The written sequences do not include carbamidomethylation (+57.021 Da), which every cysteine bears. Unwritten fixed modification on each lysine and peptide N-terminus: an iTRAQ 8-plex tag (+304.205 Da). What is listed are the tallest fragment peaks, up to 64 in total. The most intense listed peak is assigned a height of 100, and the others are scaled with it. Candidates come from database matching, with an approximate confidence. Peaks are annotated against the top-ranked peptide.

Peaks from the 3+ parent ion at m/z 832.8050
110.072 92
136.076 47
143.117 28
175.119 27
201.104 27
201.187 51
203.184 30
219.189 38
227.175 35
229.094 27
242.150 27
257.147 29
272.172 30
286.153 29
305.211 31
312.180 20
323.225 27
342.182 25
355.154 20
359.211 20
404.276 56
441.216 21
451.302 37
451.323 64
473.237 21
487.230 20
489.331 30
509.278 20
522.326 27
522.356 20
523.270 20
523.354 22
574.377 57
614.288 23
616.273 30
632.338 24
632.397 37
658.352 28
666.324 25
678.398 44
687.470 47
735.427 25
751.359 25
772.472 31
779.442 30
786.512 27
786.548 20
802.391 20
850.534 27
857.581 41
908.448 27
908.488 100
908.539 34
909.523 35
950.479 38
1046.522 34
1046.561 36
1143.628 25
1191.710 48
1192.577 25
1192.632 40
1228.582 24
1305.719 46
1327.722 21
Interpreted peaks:
| m/z | ion |
|---|---|
| 451.323 | y1 +K |
| 522.356 | y2 +A |
| 850.534 | y5 +QTV |
| 1191.710 | y8 +PML |
| 404.276 | b1 +V |
| 632.397 | b3 +LD |
| 908.488 | b5 +FE |
| 1192.632 | b7 +HF |
| 1305.719 | b8 +L |
| 110.072 | imm. H |
| 305.211 | intact tag |
Proposed peptide: VLDFEHFLPMLQTVAK
Reliability: 99%
Mods: only the fixed ones
Calculated mass: 2495.4072 Da
Precursor mass error: -5.6 ppm
Backbone bonds with an ion: 8 of 15
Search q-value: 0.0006
Source protein: Myosin light polypeptide 6 (MYL6B, A0ABI7ZUQ2)
Position in protein: 148-163
Protein's organism: Felis catus

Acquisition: Organism: Felis catus. Conditions of this sample: time: 7 days post-infection. Digestion enzyme: trypsin. Tandem mass spectra were obtained on TripleTOF 5600.